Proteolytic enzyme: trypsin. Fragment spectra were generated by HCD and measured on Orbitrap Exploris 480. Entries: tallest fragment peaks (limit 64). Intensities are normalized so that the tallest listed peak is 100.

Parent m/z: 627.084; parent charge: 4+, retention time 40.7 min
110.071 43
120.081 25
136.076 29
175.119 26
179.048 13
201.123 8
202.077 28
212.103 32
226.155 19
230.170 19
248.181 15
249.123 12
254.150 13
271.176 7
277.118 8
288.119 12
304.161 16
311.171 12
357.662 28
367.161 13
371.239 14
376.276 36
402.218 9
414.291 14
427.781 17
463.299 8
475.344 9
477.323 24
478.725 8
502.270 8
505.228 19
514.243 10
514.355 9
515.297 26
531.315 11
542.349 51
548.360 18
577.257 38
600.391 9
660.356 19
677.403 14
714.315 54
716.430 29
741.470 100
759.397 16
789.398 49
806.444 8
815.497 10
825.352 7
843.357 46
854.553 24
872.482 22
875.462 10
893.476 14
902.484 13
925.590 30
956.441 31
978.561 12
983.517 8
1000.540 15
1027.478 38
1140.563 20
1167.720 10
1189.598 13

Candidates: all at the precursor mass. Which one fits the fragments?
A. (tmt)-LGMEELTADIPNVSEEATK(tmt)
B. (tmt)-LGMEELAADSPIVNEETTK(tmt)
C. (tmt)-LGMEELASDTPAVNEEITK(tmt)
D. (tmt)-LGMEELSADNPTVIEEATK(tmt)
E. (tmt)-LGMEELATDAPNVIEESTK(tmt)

Choose A, (tmt)-LGMEELTADIPNVSEEATK(tmt). Totals of matched b and y ions: 11 for A, 6 for B, 6 for C, 9 for D and 7 for E.

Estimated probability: 99%
Explained peaks: cleaved tag at 230.170; y1+ at 376.276; y2+ at 477.323; b3+ at 531.315; y3+ at 548.360; b4+ at 660.356; y4+ at 677.403; b5+ at 789.398; y5+ at 806.444; y6-H2O+ at 875.462; y6+ at 893.476; b6+ at 902.484; b9+ at 1189.598